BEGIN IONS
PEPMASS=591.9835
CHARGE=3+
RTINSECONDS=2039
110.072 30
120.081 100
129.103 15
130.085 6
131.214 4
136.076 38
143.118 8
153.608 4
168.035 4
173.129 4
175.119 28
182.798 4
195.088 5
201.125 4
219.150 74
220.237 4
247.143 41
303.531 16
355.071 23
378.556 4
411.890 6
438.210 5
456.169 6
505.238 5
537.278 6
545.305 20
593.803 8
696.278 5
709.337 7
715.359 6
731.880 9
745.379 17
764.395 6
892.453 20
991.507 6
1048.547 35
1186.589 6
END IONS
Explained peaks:
y1: 175.119
y5: 545.305
y7: 745.379
y8: 892.453
y9: 991.507
y10: 1048.547
y15++: 764.395
b2: 247.143
y8-NH3++: 438.210
a2: 219.150
internal HG: 195.088
immonium H: 110.072
immonium F: 120.081
Putative peptide: VFVAATHGVFAEGAIER
Est. probability: 90%
Alternatives: none found
Molecular formula: C81H124N22O23
Theoretical neutral mass: 1772.9210 Da
Cleavages seen: 7 of 16
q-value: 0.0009
Observed mass: 1772.929 Da

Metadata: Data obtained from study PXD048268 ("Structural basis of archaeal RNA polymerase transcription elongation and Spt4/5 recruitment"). Sample: Pyrococcus furiosus. Sample conditions: material: His-tag affinity eluate from cell lysate; genotype: His-tagged rpoD (RNA polymerase subunit D); treatment: pulldown bait: His-tagged RNA polymerase; time: 12 hours growth; medium: half-strength SME with yeast extract, peptone, pyruvate; setting: 95 °C, anaerobic. Proteolysis was carried out with trypsin. Mass spectrometer: Q Exactive HF.